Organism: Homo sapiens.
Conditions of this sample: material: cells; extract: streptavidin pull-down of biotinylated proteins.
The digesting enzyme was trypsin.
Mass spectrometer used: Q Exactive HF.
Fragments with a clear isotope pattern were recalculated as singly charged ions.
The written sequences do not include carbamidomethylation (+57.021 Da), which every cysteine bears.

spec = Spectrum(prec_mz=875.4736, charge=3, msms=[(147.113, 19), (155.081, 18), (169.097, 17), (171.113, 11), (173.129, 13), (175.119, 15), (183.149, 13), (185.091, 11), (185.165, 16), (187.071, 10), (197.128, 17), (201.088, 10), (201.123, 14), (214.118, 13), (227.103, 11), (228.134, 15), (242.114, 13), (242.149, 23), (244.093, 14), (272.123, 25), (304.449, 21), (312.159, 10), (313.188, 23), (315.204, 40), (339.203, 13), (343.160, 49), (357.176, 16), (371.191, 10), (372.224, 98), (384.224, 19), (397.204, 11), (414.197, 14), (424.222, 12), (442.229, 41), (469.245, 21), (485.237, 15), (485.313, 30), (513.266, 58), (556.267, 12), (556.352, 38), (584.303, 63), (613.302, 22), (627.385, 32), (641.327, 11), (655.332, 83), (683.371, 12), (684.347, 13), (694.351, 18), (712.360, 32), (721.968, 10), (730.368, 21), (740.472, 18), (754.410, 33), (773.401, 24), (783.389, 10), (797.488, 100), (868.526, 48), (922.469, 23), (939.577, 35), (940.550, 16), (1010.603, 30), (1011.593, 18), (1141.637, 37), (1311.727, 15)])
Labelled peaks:
  147.113 y1 +K
  315.204 y3 +PA
  372.224 y4 +G
  485.313 y5 +I
  556.352 y6 +A
  627.385 y7 +A
  740.472 y8 +I
  797.488 y9 +G
  868.526 y10 +A
  939.577 y11 +A
  1010.603 y12 +A
  1141.637 y13 +M
  1311.727 y15 +AV
  272.123 b3 +AAE
  343.160 b4 +A
  442.229 b5 +V
  513.266 b6 +A
  584.303 b7 +A
  655.332 b8 +A
  754.410 b9 +V
  201.123 y2-NH3
  683.371 y16-NH3^2+
  424.222 b5-H2O
  155.081 int. GP
  169.097 int. PA
  171.113 int. AV
  201.088 int. AE
  214.118 int. AAA
  228.134 int. AVG
  242.149 int. AVA
  313.188 int. AVAA
  339.203 int. AIGP
  371.191 int. AEAV
Peptide call: AAEAVAAAVGTGATTAAVMAAAGIAAIGPAK (confidence 99%)
Modified residues: none
Elemental formula: C113H194N32O37S
Theoretical neutral mass: 2623.4003 Da
Explained intensity: 69%
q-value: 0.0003
From protein: Microtubule-associated protein 1B (MAP1B, P46821)
Residues: 791-821